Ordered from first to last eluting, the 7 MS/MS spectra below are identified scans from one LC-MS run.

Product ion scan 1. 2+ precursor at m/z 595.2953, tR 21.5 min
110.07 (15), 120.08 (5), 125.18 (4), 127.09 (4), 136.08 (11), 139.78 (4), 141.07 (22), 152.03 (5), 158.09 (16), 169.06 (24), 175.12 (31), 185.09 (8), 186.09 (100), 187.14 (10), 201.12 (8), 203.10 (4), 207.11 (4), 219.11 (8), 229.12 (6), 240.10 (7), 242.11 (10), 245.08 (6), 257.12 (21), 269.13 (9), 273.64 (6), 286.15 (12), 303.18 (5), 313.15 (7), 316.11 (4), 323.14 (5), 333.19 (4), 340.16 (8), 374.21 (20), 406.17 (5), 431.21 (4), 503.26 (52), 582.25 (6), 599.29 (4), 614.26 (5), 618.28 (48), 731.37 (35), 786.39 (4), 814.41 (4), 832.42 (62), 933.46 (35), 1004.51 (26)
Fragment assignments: y1+ = 175.12 | y2+ = 303.18 | y3+ = 374.21 | y4+ = 503.26 | y5+ = 618.28 | y6+ = 731.37 | y7+ = 832.42 | y8+ = 933.46 | y9+ = 1004.51 | b2+ = 186.09 | b3+ = 257.12 | y2-NH3+ = 286.15 | y7-H2O+ = 814.41 | b2-NH3+ = 169.06 | b3-NH3+ = 240.10 | b4-H2O+ = 340.16 | a2+ = 158.09 | int TT-H2O = 185.09 | int LD-CO = 201.12 | int TT = 203.10 | int LD = 229.12 | int DE = 245.08
Best match: ANATTLDEAQR (firm, 99%)

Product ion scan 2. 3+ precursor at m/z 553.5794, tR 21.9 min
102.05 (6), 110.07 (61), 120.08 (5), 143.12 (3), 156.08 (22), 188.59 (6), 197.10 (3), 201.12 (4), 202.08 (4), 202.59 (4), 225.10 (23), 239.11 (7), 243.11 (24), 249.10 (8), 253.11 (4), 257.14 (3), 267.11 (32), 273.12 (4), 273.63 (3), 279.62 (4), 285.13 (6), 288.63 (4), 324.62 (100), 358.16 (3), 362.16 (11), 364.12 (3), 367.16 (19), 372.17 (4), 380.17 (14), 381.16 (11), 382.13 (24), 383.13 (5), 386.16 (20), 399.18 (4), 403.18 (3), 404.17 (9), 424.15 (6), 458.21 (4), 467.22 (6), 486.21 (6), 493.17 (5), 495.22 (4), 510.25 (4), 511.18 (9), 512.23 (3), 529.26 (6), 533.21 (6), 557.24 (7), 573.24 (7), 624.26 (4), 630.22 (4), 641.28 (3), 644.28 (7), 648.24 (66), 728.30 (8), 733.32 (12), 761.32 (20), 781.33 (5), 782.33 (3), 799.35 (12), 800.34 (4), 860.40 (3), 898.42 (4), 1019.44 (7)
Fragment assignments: y1+ = 156.08 | y2+ = 243.11 | y3+ = 380.17 | y5+ = 641.28 | y6+ = 728.30 | y7+ = 799.35 | y8+ = 898.42 | b2+ = 267.11 | b3+ = 404.17 | b3++ = 202.59 | b4+ = 533.21 | b5+ = 648.24 | b5++ = 324.62 | b6+ = 761.32 | b6++ = 381.16 | y2-H2O+ = 225.10 | y3-H2O+ = 362.16 | y7-H2O+ = 781.33 | y7-NH3+ = 782.33 | b2-H2O+ = 249.10 | b3-H2O+ = 386.16 | b5-H2O+ = 630.22 | a2+ = 239.11 | a6+ = 733.32 | int SN = 202.08 | int FH-CO = 257.14 | int ASN = 273.12 | int FH = 285.13 | int EDI = 358.16 | int HED-H2O = 364.12 | int FHS = 372.17 | int HED = 382.13 | int NFH = 399.18 | int SNFH = 486.21 | int EHED = 511.18 | immonium E = 102.05 | immonium H = 110.07 | immonium F = 120.08
Best match: HEHEDIVASNFHSH (firm, 99%)

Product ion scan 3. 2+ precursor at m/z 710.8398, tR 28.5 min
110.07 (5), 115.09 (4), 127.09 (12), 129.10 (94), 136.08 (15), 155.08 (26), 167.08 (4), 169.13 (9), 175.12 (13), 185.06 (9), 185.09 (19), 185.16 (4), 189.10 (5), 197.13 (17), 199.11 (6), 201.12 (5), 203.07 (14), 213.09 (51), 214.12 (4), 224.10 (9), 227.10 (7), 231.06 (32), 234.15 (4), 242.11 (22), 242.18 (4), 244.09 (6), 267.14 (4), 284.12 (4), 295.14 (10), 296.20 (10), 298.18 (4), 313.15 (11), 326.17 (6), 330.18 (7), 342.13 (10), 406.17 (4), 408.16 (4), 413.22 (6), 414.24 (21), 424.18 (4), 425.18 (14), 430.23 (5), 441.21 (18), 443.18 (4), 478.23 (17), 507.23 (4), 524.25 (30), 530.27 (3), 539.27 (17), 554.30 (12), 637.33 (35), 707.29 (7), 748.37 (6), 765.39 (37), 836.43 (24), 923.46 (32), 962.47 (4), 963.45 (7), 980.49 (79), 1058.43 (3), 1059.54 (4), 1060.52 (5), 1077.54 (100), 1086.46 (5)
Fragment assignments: y1+ = 175.12 | y3+ = 425.18 | y4+ = 524.25 | y5+ = 637.33 | y6+ = 765.39 | y7+ = 836.43 | y8+ = 923.46 | y9+ = 980.49 | y10+ = 1077.54 | y10++ = 539.27 | b2+ = 231.06 | y3-NH3+ = 408.16 | y6-NH3+ = 748.37 | y9-H2O+ = 962.47 | y9-NH3+ = 963.45 | y10-NH3+ = 1060.52 | y10-H2O++ = 530.27 | a2+ = 203.07 | int PG-CO = 127.09 | int PG = 155.08 | int PGS-H2O = 224.10 | int PGS = 242.11 | int PGSA = 313.15 | int DLP = 326.17 | int PGSAQ = 441.21 | int PGSAQI = 554.30
Best match: DDLPGSAQIVM(diox)SR (good, 85%) or another sequence or form (speculative, 15%)

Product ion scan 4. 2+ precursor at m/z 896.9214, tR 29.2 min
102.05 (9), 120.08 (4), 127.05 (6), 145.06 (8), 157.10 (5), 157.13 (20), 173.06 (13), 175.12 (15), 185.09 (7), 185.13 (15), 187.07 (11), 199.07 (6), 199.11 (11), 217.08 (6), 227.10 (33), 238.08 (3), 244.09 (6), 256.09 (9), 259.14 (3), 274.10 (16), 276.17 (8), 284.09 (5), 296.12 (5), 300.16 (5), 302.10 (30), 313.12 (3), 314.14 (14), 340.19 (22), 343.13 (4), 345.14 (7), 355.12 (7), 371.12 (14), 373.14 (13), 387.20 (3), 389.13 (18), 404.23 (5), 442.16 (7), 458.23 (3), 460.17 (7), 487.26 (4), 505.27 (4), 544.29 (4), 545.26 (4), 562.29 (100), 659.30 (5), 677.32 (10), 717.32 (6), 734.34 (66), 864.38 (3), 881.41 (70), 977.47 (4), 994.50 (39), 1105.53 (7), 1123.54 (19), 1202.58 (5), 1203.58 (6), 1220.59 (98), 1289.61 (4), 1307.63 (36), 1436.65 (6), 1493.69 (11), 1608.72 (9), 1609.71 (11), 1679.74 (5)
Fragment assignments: y1+ = 175.12 | y2+ = 276.17 | y3+ = 404.23 | y4+ = 505.27 | y5+ = 562.29 | y6+ = 677.32 | y7+ = 734.34 | y8+ = 881.41 | y9+ = 994.50 | y10+ = 1123.54 | y11+ = 1220.59 | y12+ = 1307.63 | y13+ = 1436.65 | y14+ = 1493.69 | y15+ = 1608.72 | y16+ = 1679.74 | b2+ = 185.13 | b3+ = 300.16 | y2-NH3+ = 259.14 | y3-NH3+ = 387.20 | y4-H2O+ = 487.26 | y5-H2O+ = 544.29 | y5-NH3+ = 545.26 | y7-NH3+ = 717.32 | y8-NH3+ = 864.38 | y9-NH3+ = 977.47 | y10-H2O+ = 1105.53 | y11-H2O+ = 1202.58 | y12-H2O+ = 1289.61 | a2+ = 157.13 | int N(deam)G-CO = 145.06 | int SP-CO = 157.10 | int N(deam)G = 173.06 | int SP = 185.09 | int AN(deam) = 187.07 | int ES-H2O = 199.07 | int PE-CO = 199.11 | int ES = 217.08 | int PE = 227.10 | int AN(deam)G = 244.09 | int GES-H2O = 256.09 | int GES = 274.10 | int N(deam)GE-H2O = 284.09 | int ESP-H2O = 296.12 | int N(deam)GE = 302.10 | int ESP = 314.14 | int PEL = 340.19 | int AN(deam)GE = 373.14 | int N(deam)GES = 389.13 | int PELFGD = 659.30 | immonium E = 102.05 | immonium F = 120.08 | y11-H2O+ iso1 = 1203.58 | y15+ iso1 = 1609.71
Best match: IAN(deam)GESPELFGDGTQTR (firm, 99%)

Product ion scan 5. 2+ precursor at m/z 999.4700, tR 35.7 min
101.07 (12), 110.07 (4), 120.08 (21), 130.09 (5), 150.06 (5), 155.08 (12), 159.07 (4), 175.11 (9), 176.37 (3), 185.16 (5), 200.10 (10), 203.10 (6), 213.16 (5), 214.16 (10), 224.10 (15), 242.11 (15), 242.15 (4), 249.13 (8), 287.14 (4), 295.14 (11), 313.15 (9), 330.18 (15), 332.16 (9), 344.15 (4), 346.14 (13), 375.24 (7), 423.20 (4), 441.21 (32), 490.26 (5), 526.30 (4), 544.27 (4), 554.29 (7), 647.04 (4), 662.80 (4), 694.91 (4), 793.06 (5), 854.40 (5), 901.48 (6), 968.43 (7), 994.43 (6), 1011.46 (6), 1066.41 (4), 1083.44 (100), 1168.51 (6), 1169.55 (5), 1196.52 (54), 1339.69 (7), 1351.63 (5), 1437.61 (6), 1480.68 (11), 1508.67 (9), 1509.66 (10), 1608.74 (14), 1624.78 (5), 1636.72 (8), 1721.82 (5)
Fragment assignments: y1+ = 150.06 | y2+ = 249.13 | y4+ = 490.26 | b2+ = 203.10 | b8+ = 968.43 | b9+ = 1083.44 | b10+ = 1196.52 | b13+ = 1437.61 | b14+ = 1508.67 | b15+ = 1636.72 | y5-NH3+ = 544.27 | b3-H2O+ = 332.16 | b9-NH3+ = 1066.41 | a2+ = 175.11 | int PG = 155.08 | int SA = 159.07 | int IV-CO = 185.16 | int AQ = 200.10 | int IV = 213.16 | int QI-CO = 214.16 | int PGS-H2O = 224.10 | int PGS = 242.11 | int QI = 242.15 | int PGSA = 313.15 | int PGSAQ = 441.21 | int PGSAQI = 554.29 | immonium Q = 101.07 | immonium F = 120.08 | b14+ iso1 = 1509.66
Best match: TTFESMRDDLPGSAQIVM (firm, 99%)

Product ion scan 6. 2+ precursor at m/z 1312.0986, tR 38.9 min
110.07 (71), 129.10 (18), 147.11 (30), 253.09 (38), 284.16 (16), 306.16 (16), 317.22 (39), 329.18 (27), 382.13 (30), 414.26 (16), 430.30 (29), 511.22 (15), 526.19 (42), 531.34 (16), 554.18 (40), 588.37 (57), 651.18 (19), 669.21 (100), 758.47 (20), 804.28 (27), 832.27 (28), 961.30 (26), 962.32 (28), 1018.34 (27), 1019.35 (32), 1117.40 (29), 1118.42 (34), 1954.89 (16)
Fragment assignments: y1+ = 147.11 | y3+ = 317.22 | y4+ = 430.30 | y5+ = 531.34 | y6+ = 588.37 | y8+ = 758.47 | b5+ = 554.18 | b6+ = 669.21 | b7+ = 832.27 | b8+ = 961.30 | b9+ = 1018.34 | b10+ = 1117.40 | y1-H2O+ = 129.10 | int HD = 253.09 | int GIGT = 329.18 | int DEH = 382.13 | immonium H = 110.07 | b8+ iso1 = 962.32 | b9+ iso1 = 1019.35
Best match: GDDEHDYEGVFEAAEEAGIGTLGIK as its M+1 isotope (firm, 99%)

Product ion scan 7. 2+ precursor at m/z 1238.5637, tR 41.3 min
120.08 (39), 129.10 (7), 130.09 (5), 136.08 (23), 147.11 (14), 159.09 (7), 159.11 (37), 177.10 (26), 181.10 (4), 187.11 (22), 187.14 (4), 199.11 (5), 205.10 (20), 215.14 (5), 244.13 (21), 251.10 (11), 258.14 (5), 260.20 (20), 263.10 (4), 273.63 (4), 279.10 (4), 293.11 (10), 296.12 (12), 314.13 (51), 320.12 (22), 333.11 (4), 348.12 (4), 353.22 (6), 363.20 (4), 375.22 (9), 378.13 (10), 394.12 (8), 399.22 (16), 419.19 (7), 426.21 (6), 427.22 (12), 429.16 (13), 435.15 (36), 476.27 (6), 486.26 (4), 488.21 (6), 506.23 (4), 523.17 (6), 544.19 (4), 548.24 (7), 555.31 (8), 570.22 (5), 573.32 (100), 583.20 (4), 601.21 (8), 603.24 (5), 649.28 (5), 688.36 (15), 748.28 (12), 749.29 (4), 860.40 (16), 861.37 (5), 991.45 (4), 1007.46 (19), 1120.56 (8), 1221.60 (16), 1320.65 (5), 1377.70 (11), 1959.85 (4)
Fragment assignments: y1+ = 147.11 | y2+ = 260.20 | y3+ = 375.22 | y4+ = 476.27 | y5+ = 573.32 | y6+ = 688.36 | y8+ = 860.40 | y9+ = 1007.46 | y10+ = 1120.56 | y11+ = 1221.60 | y12+ = 1320.65 | y13+ = 1377.70 | b2+ = 187.11 | b3+ = 244.13 | b5+ = 506.23 | y1-H2O+ = 129.10 | y1-NH3+ = 130.09 | y5-H2O+ = 555.31 | b5-H2O+ = 488.21 | b6-H2O+ = 603.24 | a2+ = 159.11 | int GF-CO = 177.10 | int PT-H2O = 181.10 | int TL-CO = 187.14 | int PT = 199.11 | int GF = 205.10 | int TL = 215.14 | int DY-CO = 251.10 | int GVT = 258.14 | int FD = 263.10 | int DY = 279.10 | int YE = 293.11 | int DPT-H2O = 296.12 | int DPT = 314.13 | int GFD = 320.12 | int FDD = 378.13 | int DDY = 394.12 | int VGFD = 419.19 | int PTDI = 427.22 | int DDPT = 429.16 | int GFDD = 435.15 | immonium F = 120.08 | immonium Y = 136.08 | immonium W = 159.09
Best match: SVGFDDYEWGVTLFGDDPTDIK (firm, 99%)

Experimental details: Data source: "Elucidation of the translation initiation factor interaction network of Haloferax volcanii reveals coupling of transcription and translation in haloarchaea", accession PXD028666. The sample originates from Haloferax volcanii. Recorded for this sample: material: cytoplasmic extract, nickel affinity eluate; extract: His6-tag co-affinity isolation, tryptic digest. Enzyme used for proteolysis: trypsin. Mass spectrometer LTQ Orbitrap Velos, fragmentation HCD.